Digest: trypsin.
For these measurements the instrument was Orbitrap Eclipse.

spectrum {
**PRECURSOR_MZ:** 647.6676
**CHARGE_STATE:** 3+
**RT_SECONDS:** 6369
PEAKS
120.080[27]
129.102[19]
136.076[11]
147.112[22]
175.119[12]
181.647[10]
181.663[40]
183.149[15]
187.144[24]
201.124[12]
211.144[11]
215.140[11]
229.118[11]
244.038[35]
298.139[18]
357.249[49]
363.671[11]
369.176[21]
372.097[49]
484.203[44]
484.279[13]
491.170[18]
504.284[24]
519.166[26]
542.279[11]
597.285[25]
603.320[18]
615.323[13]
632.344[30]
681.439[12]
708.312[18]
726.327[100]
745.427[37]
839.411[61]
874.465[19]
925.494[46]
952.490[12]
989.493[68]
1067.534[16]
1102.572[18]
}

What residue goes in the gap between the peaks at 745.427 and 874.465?
The observed gap, 129.038, agrees with the residue mass of glutamate (E), 129.043.

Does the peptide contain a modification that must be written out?
Yes (oxidation on M14).

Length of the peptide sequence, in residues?
Residues: 17.

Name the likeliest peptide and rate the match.
PAEADLELLDELQM(+15.99)PLK (firm, 99%)

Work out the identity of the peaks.
129.102 y1-H2O; 147.112 y1; 183.149 int(PL-CO); 201.124 int(DL-CO); 211.144 int(PL); 229.118 int(DL); 298.139 b3; 357.249 y3; 369.176 b4; 484.203 b5; 504.284 y4; 597.285 b6; 615.323 y5-NH3; 632.344 y5; 708.312 b7-H2O; 726.327 b7; 745.427 y6; 839.411 b8; 874.465 y7; 925.494 y8-CH4SO; 952.490 b9; 989.493 y8; 1067.534 b10; 1102.572 y9

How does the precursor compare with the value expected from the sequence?
Calculation gives m/z 647.6677, hence an error of -0.1 ppm.